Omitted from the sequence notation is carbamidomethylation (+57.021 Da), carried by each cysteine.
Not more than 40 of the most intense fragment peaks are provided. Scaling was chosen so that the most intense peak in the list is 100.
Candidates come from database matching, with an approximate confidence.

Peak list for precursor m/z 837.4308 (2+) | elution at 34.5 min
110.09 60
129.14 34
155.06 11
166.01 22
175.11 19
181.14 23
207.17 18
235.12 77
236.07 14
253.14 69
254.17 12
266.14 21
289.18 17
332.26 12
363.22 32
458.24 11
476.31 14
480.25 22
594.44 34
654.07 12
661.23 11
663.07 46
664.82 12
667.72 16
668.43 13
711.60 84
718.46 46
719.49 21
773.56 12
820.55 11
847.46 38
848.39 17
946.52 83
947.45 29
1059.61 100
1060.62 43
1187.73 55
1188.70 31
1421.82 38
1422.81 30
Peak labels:
y1 +R 175.11
y3 +GG 289.18
y6 +CLV 661.23
y7 +G 718.46
y8 +E 847.46
y9 +V 946.52
y10 +L 1059.61
y11 +K 1187.73
y11(2+) 594.44
y12(2+) +H 663.07
y13 +P 1421.82
y13(2+) 711.60
b2 +HD 253.14
y12-H2O(2+) 654.07
b2-H2O 235.12
b3-H2O 332.26
y7 13C 719.49
y8 13C 848.39
y9 13C 947.45
y10 13C 1060.62
y11 13C 1188.70
y13 13C 1422.81
Ranking:
  HDPHKLVEGCLVGGR	0.98
Mods: only the fixed ones
Elemental formula: C71H116N24O21S
Share of listed intensity explained: 72%
Cleavages seen: 10 of 14
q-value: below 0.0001
Protein: NADH dehydrogenase [ubiquinone] flavoprotein 1, mitochondrial (Ndufv1, Q91YT0)
Organism: Mus musculus
Precursor neutral mass: 1672.847 Da

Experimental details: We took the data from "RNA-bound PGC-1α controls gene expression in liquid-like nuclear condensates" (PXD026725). The sample under study is from Mus musculus. Proteins were cut into peptides with trypsin. Low-resolution MS/MS; allow 0.5 m/z on fragment masses.